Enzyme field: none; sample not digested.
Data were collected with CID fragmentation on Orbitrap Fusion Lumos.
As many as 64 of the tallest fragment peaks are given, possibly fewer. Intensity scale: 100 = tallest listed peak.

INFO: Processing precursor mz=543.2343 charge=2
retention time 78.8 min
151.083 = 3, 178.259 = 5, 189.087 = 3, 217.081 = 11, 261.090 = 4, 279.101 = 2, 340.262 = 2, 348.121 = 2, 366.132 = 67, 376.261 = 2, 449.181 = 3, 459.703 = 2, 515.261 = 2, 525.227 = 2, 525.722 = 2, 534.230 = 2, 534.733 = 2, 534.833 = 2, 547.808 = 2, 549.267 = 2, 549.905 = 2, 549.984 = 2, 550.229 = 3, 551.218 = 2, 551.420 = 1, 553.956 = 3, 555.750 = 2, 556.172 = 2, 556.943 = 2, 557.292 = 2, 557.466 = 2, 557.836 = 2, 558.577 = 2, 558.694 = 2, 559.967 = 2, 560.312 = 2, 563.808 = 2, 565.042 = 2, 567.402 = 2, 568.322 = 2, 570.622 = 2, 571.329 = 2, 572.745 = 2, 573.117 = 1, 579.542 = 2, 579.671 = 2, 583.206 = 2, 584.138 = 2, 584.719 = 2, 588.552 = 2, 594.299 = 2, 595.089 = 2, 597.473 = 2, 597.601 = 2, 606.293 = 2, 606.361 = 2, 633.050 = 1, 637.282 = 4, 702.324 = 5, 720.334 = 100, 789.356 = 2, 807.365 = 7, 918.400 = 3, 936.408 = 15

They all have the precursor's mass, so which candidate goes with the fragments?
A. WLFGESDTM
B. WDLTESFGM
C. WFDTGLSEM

WFDTGLSEM, listed as C.

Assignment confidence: 0.99
Ions assigned:
| m/z | ion |
|---|---|
| 189.087 | internal DT-CO |
| 217.081 | internal DT |
| 261.090 | y2-H2O+ |
| 279.101 | y2+ |
| 348.121 | y3-H2O+ |
| 366.132 | y3+ |
| 449.181 | b3+ |
| 534.230 | precursor-H2O++ |
| 534.733 | precursor-H2O++ 13C |
| 550.229 | b4+ |
| 637.282 | y6+ |
| 702.324 | b6-H2O+ |
| 720.334 | b6+ |
| 789.356 | b7-H2O+ |
| 807.365 | b7+ |
| 918.400 | b8-H2O+ |
| 936.408 | b8+ |